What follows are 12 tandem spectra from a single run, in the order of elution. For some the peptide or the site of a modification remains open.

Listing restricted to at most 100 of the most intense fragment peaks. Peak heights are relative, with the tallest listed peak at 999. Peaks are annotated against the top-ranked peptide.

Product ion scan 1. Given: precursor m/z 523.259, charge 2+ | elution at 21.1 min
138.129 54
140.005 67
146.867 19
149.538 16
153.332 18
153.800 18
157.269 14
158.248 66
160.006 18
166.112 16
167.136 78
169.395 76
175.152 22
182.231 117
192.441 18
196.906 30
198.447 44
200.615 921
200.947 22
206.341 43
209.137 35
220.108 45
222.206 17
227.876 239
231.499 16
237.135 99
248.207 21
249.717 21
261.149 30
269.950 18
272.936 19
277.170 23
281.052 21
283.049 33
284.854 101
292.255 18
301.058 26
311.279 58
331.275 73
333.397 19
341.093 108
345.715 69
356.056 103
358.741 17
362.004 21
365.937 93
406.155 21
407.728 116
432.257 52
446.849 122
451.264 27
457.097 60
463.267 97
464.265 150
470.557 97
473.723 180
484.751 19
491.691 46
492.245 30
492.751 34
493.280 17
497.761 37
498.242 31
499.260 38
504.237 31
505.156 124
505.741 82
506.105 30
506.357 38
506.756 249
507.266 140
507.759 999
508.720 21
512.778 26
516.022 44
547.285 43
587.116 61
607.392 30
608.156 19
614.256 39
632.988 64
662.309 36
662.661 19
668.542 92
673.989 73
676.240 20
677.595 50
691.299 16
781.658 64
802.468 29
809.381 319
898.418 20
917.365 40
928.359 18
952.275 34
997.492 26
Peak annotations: 432.257 (y3 +KER), 547.285 (y4 +D), 662.309 (y5 +D), 809.381 (y6 +F), 473.723 (y7++ +H), 237.135 (b2 +VH), 614.256 (b5 +FDD)
Candidates:
  VHFDDKER	75%

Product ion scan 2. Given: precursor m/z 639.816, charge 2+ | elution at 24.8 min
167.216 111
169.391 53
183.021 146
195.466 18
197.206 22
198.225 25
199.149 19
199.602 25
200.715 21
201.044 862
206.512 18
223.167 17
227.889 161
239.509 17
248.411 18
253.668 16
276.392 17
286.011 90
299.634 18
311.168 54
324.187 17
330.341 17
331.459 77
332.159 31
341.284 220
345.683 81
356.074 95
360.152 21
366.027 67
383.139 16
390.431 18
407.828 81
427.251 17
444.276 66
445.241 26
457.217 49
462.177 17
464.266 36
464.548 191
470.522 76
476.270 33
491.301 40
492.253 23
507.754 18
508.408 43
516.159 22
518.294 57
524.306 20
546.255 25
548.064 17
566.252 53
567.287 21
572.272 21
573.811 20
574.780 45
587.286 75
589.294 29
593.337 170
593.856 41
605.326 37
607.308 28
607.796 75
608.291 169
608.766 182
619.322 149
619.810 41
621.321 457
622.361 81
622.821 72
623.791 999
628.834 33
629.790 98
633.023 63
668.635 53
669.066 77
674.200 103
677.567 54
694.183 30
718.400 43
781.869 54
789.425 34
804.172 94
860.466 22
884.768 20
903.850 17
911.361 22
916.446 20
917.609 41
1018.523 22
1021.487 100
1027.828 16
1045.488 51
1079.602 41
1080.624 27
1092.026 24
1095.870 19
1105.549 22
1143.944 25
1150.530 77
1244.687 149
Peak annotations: 476.270 (y4), 718.400 (y6 +IE), 789.425 (y7 +A), 860.466 (y8 +A), 1021.487 (y9 +C[+58.0055]), 1150.530 (y10 +Q[+0.9840]), 916.446 (b8), 1045.488 (b9 +Q[+0.9840])
Candidates:
  KQ[+0.9840]C[+58.0055]AAIEIQ[+0.9840]SK	85%

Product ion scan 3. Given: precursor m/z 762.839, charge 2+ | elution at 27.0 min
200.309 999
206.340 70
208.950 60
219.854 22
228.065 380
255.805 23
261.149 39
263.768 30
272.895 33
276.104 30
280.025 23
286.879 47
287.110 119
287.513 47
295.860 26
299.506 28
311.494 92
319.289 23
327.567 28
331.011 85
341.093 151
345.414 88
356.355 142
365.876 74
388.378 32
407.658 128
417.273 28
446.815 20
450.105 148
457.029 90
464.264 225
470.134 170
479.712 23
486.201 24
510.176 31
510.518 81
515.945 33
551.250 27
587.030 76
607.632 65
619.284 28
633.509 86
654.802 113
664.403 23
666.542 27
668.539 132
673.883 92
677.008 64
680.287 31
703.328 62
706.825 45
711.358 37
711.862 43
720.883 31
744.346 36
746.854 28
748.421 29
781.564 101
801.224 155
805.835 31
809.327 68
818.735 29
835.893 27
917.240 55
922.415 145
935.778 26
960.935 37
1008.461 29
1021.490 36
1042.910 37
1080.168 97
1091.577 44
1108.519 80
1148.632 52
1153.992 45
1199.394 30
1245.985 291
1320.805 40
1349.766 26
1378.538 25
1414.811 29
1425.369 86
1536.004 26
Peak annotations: 551.250 (y4), 680.287 (y5 +Q[+0.9840]), 809.327 (y6 +E), 922.415 (y7 +L), 1021.490 (y8 +V), 1108.519 (y9 +S), 619.284 (y10++ +Q[+0.9840]), 654.802 (y11++ +A)
Candidates:
  SEAQ[+0.9840]SVLEQ[+0.9840]C[+58.0055]KDK	90%

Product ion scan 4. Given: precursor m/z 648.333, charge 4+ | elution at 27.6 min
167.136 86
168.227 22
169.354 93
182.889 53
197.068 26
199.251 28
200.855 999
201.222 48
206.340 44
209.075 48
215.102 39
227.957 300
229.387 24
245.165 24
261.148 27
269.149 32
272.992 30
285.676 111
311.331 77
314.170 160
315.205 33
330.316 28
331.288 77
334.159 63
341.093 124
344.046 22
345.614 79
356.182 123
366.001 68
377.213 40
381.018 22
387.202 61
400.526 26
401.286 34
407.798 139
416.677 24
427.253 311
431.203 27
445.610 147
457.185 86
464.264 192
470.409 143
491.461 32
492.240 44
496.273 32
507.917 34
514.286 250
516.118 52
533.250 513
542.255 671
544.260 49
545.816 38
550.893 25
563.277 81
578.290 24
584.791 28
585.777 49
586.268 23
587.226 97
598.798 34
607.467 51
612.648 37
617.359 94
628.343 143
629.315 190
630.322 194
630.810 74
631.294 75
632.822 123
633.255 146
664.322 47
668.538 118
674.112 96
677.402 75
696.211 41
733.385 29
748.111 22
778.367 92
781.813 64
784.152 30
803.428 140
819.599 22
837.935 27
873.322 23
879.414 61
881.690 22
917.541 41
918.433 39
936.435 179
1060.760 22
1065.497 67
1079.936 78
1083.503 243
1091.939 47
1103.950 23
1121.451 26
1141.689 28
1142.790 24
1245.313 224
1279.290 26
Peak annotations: -
Candidates: no confident match

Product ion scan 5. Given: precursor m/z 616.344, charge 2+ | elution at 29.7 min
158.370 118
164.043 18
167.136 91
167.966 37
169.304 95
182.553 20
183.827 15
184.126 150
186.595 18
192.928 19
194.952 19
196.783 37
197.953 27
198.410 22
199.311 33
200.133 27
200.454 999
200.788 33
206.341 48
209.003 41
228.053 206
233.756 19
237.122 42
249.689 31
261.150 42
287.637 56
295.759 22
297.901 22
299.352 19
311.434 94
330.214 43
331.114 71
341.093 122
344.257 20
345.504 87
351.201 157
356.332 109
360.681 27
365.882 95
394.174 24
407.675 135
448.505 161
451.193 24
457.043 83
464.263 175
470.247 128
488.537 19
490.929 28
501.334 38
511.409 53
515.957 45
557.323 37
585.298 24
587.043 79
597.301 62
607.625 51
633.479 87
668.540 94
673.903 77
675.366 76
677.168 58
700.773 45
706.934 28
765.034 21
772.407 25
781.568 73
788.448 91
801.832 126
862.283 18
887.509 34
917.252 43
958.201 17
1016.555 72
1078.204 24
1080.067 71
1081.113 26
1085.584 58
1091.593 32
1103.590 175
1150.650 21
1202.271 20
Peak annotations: 675.366 (y6), 788.448 (y7 +I), 887.509 (y8 +V), 1016.555 (y9 +E), 1103.590 (y10 +S), 557.323 (b5), 772.407 (b7 +TN), 1085.584 (b10 +VVN[Deamidated])
Candidates:
  KSEVITNVVN[Deamidated]K	35%
  KSEVITN[Deamidated]VVNK	30%

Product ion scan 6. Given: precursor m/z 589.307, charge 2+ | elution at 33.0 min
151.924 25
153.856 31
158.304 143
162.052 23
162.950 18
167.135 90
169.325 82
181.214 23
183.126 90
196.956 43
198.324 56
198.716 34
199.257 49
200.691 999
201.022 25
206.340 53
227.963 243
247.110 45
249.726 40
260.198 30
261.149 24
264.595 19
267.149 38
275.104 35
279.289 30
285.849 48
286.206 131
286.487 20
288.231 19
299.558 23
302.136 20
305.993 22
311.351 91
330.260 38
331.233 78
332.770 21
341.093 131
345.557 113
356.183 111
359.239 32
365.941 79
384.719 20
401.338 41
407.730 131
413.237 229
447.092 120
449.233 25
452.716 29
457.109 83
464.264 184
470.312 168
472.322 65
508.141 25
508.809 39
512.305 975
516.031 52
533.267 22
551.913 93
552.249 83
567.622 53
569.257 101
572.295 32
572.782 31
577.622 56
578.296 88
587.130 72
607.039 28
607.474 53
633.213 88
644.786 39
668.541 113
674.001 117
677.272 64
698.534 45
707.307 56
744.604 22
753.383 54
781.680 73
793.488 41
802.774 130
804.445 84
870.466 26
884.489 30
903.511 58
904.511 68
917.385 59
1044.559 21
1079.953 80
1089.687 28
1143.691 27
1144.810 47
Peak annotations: -
Candidates: no peptide assigned

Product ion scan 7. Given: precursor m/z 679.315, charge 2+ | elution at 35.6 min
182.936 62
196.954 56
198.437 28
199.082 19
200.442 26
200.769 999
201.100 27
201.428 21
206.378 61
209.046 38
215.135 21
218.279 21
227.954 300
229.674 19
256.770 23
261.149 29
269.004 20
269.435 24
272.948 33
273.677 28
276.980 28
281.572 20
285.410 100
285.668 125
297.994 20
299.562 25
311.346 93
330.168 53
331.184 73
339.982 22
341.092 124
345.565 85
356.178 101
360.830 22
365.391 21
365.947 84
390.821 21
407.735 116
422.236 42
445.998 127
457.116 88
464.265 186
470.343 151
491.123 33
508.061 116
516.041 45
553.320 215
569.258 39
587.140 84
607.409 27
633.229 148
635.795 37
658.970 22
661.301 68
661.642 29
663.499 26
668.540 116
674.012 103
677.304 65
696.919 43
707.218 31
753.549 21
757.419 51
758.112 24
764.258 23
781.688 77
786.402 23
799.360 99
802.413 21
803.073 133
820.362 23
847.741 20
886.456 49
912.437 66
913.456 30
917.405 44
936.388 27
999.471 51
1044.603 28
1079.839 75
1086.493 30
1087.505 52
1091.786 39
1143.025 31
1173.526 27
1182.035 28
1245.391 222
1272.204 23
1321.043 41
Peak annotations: 422.236 (y4), 799.360 (y7 +DFN[Deamidated]), 912.437 (y8 +L), 999.471 (y9 +S), 1086.493 (y10 +S), 1173.526 (y11 +S), 635.795 (y12++ +P), 936.388 (b9)
Candidates:
  SPSSSLDFN[Deamidated]AGFK	85%
Elemental formula: C60H88N14O22
Matched intensity: 6%
Bond coverage: 7 of 12
Order not shown by the fragments: D7-N9, A10-K13

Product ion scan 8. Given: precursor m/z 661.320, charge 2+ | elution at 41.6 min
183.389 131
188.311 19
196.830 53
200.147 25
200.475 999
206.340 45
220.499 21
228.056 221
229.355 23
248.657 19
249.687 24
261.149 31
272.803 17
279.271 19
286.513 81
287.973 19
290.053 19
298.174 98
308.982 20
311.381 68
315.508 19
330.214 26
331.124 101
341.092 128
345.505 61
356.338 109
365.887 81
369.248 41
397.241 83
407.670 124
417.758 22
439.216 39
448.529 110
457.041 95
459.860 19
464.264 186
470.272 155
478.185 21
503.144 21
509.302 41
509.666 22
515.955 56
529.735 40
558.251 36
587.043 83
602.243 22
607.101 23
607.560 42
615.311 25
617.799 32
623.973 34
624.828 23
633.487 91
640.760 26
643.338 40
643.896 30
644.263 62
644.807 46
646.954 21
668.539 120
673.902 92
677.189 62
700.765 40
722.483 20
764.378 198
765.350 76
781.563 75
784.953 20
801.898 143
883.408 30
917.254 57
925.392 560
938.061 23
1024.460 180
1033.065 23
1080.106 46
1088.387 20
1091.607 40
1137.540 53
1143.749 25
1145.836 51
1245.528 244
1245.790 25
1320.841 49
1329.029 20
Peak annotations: 439.216 (y3 +YEK), 764.378 (y6 +PID), 925.392 (y7 +C[+58.0055]), 1024.460 (y8 +V), 1137.540 (y9 +L), 617.799 (y10++ +P), 298.174 (b3 +SPL), 397.241 (b4 +V), 558.251 (b5 +C[+58.0055]), 883.408 (b8 +PID), 369.248 (a4)
Candidates:
  SPLVC[+58.0055]PIDYEK	85%

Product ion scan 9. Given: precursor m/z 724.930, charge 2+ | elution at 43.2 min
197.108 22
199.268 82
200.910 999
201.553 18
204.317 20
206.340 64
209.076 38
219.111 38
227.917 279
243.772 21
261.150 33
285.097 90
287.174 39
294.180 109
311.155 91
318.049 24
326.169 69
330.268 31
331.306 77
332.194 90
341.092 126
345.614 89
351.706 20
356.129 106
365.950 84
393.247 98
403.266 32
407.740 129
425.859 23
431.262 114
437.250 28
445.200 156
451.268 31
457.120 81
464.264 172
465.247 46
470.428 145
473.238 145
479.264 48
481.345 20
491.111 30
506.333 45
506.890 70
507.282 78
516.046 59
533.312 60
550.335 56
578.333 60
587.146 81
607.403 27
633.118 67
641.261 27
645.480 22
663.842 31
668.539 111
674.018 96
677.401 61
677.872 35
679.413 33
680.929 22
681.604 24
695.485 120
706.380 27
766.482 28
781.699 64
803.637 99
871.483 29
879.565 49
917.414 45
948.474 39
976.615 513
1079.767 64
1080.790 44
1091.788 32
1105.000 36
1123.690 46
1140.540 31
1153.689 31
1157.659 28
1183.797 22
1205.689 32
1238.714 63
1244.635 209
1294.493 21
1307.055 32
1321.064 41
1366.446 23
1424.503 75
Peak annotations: 766.482 (y8), 879.565 (y9 +I), 976.615 (y10 +P), 1123.690 (y11 +F), 1238.714 (y12 +D), 326.169 (b3 +PID), 473.238 (b4 +F), 1205.689 (b12)
Candidates:
  PIDFPIAPAVAIPK	75%

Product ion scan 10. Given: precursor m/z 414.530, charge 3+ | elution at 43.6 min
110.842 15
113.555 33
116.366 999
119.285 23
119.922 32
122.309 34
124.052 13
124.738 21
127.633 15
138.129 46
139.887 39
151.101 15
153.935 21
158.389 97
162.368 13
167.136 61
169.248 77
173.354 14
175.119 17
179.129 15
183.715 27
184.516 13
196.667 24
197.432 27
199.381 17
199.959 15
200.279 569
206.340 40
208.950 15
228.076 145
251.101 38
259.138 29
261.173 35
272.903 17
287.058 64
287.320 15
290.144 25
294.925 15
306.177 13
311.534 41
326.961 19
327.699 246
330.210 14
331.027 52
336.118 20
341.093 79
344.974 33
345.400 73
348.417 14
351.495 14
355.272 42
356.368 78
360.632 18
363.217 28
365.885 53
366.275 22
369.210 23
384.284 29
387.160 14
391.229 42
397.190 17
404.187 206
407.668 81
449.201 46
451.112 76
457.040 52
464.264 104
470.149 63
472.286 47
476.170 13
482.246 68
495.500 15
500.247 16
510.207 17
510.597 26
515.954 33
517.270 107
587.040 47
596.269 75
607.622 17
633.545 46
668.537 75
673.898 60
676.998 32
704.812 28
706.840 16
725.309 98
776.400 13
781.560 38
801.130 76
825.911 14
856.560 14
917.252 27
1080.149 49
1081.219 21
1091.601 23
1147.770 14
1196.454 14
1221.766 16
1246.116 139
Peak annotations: 175.119 (y1 +R), 290.144 (y2 +D), 404.187 (y3 +N), 517.270 (y4 +I), 259.138 (y4++), 397.190 (y6++ +FQ[Deamidated]), 482.246 (y8++ +GL), 336.118 (b3 +DYG), 449.201 (b4 +L), 596.269 (b5 +F), 725.309 (b6 +Q[Deamidated]), 387.160 (y3-NH3), 500.247 (y4-NH3), 251.101 (a2)
Candidates:
  DYGLFQ[Deamidated]INDR	90%
Elemental formula: C55H80N14O19
Matched intensity: 14%
Bond coverage: 8 of 9
Order not shown by the fragments: D1-Y2

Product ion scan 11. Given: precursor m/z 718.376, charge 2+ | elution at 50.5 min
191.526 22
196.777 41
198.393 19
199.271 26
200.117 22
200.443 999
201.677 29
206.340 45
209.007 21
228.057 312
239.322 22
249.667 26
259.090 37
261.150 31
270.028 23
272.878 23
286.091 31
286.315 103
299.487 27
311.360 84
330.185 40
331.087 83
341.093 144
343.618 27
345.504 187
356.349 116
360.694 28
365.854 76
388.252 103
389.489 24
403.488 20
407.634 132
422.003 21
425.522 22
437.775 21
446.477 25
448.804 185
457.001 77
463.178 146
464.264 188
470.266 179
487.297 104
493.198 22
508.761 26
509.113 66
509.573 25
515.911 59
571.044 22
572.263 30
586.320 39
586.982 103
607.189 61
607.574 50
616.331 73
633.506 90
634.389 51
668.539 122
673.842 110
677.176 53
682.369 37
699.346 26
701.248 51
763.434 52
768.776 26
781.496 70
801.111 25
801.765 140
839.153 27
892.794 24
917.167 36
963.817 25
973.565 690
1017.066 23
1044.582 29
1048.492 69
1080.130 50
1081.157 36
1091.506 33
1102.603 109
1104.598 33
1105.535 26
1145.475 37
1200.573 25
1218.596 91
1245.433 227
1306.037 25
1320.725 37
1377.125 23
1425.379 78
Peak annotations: 388.252 (y4), 634.389 (y6 +FV), 763.434 (y7 +E), 973.565 (y9 +PI), 1102.603 (y10 +E), 616.331 (y11++ +Q[Deamidated]), 463.178 (b4), 1048.492 (b9), 1218.596 (b11 +GI), 1200.573 (b11-H2O), 586.320 (internal PIEFV)
Candidates:
  GFQ[Deamidated]EPIEFVGIAK	98%
Elemental formula: C68H102N14O20
Matched intensity: 21%
Bond coverage: 7 of 12
Order not shown by the fragments: G1-F2, P5-I6, F8-V9, G10-I11, A12-K13

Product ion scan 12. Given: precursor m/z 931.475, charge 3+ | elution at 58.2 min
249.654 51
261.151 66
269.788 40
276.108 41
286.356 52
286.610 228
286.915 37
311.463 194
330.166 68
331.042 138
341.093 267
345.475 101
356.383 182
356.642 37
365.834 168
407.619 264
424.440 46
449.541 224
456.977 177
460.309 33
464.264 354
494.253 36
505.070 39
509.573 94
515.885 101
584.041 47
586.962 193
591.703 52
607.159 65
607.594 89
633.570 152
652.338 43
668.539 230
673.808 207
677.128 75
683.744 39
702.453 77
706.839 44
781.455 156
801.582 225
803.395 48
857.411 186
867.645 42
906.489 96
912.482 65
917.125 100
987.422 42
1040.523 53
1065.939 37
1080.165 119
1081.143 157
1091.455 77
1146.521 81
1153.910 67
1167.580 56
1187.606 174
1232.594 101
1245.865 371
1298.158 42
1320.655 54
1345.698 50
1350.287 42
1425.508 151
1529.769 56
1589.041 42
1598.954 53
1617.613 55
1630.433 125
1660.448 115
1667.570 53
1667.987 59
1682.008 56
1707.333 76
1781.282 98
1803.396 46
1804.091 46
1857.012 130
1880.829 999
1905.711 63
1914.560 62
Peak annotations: 857.411 (y7), 1232.594 (y10 +FN[Deamidated]I), 1345.698 (y11 +L), 803.395 (y13++ +PY), 1040.523 (b9), 1187.606 (b10 +F)
Candidates:
  VLVYHEGELFPYLFN[Deamidated]IPHYTPDK	30%

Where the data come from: Source organism: Bombyx mori. Proteogenomic reannotation of the silkworm genome using about 9.8 million mass spectra pooled from earlier proteomics analyses of many silkworm tissues (silk glands, gonads, head, brain, endocrine glands, hemolymph, fat body, embryo) of domestic silkworm and posterior silk gland of wild silkworm. Spectra were searched to find new genes, splice variants and corrected gene models. Digestion of the proteins employed trypsin. The mass spectrometer used for acquisition was LTQ Orbitrap.